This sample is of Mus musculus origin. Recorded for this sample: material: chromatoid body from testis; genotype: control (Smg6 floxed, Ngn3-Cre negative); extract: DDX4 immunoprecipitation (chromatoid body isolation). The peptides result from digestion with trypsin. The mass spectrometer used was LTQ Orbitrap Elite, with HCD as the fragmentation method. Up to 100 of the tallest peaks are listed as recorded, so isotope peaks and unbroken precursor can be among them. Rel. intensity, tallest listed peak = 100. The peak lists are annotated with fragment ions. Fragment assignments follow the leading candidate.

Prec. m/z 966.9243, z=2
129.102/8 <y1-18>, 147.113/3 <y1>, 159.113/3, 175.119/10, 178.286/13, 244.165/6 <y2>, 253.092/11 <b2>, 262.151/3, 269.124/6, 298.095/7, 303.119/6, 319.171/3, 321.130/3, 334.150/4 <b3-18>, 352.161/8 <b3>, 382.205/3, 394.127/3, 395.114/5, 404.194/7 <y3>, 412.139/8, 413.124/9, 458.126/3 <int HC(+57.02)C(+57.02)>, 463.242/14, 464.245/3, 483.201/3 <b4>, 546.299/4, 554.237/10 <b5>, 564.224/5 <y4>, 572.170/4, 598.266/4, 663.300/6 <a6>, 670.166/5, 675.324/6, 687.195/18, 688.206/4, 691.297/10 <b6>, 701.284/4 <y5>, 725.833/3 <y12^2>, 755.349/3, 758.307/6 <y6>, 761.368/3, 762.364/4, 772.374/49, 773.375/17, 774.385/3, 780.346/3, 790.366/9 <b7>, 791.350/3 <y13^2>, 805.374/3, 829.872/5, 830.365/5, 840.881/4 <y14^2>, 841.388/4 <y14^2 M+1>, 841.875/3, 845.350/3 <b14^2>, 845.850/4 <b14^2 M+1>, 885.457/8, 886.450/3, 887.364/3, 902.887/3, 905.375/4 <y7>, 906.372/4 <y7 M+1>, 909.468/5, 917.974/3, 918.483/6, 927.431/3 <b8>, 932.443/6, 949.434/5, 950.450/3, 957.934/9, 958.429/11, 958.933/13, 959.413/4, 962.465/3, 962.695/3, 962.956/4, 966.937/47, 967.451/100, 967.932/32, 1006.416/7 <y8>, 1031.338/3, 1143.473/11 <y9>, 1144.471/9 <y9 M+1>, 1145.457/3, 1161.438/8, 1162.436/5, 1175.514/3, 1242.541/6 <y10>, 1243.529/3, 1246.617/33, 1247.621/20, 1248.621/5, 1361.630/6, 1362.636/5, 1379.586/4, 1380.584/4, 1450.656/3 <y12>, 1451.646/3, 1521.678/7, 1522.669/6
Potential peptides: {"HDVMAHVHTFGHC(+57.02)C(+57.02)PK": 0.99}
Calculated monoisotopic mass: 1931.8342 Da
Cleavages seen: 14 of 15
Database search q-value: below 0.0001
Protein: Adenylosuccinate lyase (Adsl, P54822)
Location: 86-101
Precursor neutral mass: 1931.834 Da